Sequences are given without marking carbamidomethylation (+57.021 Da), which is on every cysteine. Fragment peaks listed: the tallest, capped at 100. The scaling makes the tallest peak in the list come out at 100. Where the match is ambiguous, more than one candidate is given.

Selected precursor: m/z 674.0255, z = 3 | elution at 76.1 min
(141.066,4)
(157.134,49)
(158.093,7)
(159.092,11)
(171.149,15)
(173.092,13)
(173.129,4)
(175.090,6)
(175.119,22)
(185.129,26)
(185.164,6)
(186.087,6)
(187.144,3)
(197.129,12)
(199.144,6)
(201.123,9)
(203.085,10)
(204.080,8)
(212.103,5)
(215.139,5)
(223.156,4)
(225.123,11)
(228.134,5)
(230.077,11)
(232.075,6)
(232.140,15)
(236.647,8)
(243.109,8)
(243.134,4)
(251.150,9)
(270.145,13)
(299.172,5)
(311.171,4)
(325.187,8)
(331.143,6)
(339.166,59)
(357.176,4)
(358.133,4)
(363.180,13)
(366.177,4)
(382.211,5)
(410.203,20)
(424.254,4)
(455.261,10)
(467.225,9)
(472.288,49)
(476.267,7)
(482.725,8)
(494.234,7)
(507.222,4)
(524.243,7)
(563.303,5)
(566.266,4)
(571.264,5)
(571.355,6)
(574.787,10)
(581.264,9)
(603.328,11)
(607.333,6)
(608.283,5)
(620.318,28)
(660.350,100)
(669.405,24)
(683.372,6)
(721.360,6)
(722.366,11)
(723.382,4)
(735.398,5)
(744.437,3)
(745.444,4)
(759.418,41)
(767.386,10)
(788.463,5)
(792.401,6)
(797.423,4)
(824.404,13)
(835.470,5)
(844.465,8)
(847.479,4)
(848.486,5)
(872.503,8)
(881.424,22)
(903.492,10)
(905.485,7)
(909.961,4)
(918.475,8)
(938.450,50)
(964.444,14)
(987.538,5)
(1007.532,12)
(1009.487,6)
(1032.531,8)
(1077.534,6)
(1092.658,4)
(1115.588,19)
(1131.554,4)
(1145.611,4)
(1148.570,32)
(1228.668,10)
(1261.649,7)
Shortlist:
1. ALNQDLHLGADIVGMPTVR, 99%
Chemical formula: C87H146N26O27S
Bond coverage: 13 of 18
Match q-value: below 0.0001
Protein match: Pantothenate synthetase (panC, Q1DAN8)
Location: 162-180
Peak labels: 660.350: y6, 157.134: a2, 472.288: y4, 759.418: y7, 1148.570: b11, 185.129: b2, 175.119: y1, 410.203: b4-NH3, 1115.588: y11, 603.328: y5, 455.261: y4-NH3, 1228.668: y12, 574.787: b11++, 201.123: int TV, 251.150: int LH, 918.475: y17++, 872.503: y8, 243.109: int NQ, 236.647: y4++, 1261.649: b12, 158.093: y1-NH3, 494.234: int QDLH, 905.485: b8, 524.243: b5-H2O, 792.401: b7, 683.372: y13++, 299.172: b3, 987.538: y9, 228.134: y4-NH3++, 909.961: y17-NH3++, 223.156: int LH-CO, 366.177: int DLH, 357.176: int QDL, 173.129: int TV-CO, 797.423: y15++, 358.133: int NQD

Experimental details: Taxon: Myxococcus xanthus DK 1622. Conditions of this sample: strain: DK1622 derivative. Cleavage enzyme: trypsin. Mass spectrometer: Q Exactive.